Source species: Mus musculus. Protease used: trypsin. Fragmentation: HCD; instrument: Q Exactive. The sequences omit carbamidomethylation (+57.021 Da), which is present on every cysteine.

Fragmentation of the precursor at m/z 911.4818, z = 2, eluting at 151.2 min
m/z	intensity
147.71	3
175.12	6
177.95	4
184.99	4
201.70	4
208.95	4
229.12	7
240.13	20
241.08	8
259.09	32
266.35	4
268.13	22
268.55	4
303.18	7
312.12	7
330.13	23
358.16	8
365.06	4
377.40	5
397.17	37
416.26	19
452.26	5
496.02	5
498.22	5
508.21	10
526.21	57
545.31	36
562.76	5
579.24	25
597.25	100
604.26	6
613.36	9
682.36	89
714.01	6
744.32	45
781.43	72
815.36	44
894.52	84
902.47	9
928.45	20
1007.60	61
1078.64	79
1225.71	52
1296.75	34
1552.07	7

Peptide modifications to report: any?
Yes, this peptide carries cyclisation to pyroglutamate on the N-terminus.

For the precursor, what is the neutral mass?
With 1.00728 as the proton mass, (m/z − 1.00728) × 2 = 1820.949 Da.

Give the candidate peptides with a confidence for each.
[Gln->pyro-Glu]-QGVEEAFALLVHEIQR
Match confidence: firm, 99%

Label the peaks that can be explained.
175.12: y1, 303.18: y2, 416.26: y3, 545.31: y4, 682.36: y5, 781.43: y6, 894.52: y7, 1007.60: y8, 1078.64: y9, 1225.71: y10, 613.36: y10^2, 1296.75: y11, 268.13: b3, 397.17: b4, 526.21: b5, 597.25: b6, 744.32: b7, 815.36: b8, 928.45: b9, 508.21: b5-18, 579.24: b6-18, 240.13: a3, 498.22: a5, 902.47: prec-18^2, 229.12: int. VE, 241.08: int. EE-18, 259.09: int. EE, 312.12: int. EEA-18, 330.13: int. EEA, 358.16: int. VEE

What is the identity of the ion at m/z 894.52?
That's y7 at m/z 894.52, in other words the last 7 residues (LVHEIQR), charge 1+.

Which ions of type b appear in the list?
b3, b4, b5, b6, b7, b8 and b9.

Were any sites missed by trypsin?
No, none.